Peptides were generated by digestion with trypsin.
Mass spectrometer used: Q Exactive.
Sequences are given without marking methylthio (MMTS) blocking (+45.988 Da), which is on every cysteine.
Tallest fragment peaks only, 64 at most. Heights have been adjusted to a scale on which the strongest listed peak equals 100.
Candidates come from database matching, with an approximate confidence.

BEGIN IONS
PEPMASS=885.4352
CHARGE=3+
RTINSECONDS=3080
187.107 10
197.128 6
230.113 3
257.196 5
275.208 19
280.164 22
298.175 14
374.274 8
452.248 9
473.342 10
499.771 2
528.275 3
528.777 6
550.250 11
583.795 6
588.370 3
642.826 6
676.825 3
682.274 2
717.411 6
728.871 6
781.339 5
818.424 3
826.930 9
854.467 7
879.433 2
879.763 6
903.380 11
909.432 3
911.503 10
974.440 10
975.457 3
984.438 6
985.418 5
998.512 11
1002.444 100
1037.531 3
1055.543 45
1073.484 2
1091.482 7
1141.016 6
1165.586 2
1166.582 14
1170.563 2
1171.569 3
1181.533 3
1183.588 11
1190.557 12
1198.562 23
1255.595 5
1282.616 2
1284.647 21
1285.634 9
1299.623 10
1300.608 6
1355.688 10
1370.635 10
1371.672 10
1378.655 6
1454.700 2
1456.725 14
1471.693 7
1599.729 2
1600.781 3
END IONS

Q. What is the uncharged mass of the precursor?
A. Result 2653.284 Da; calc: (m/z − 1.00728) × 3.

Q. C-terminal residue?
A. K, lysine.

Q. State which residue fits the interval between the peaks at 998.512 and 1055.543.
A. The match is glycine (G): gap 57.031, residue mass 57.021.

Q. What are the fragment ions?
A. {"a2": 187.107, "internal-VP": 197.128, "internal-TQ": 230.113, "y2-H2O": 257.196, "y2": 275.208, "internal-PVT-H2O": 280.164, "internal-PVT": 298.175, "y3": 374.274, "y4": 473.342, "y9^2": 499.771, "y10^2": 528.275, "b10^2": 550.250, "y11-NH3^2": 583.795, "y5": 588.370, "y12^2": 642.826, "b13-H2O^2": 676.825, "y6": 717.411, "y14^2": 728.871, "y16-NH3^2": 818.424, "y16^2": 826.930, "y7": 854.467, "parent-H2O^3": 879.433, "parent-NH3^3": 879.763, "b8": 903.380, "y8": 911.503, "b9-H2O": 984.438, "b9-NH3": 985.418, "y9": 998.512, "b9": 1002.444, "y10-H2O": 1037.531, "y10": 1055.543, "b21^2": 1091.482, "b22^2": 1141.016, "y11-H2O": 1165.586, "y11-NH3": 1166.582, "a11": 1170.563, "a11 iso1": 1171.569, "b11-NH3": 1181.533, "y11": 1183.588, "b23^2": 1190.557, "b11": 1198.562, "y12": 1284.647, "b12": 1299.623, "y13": 1355.688, "b13": 1370.635, "y14": 1456.725, "b14": 1471.693}

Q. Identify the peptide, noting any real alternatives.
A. DVDDNRTSVPVTATQGSGHEDVVKK - secure

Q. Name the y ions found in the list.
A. y2, y3, y4, y5, y6, y7, y8, y9, y10, y11, y12, y13, y14 and y16.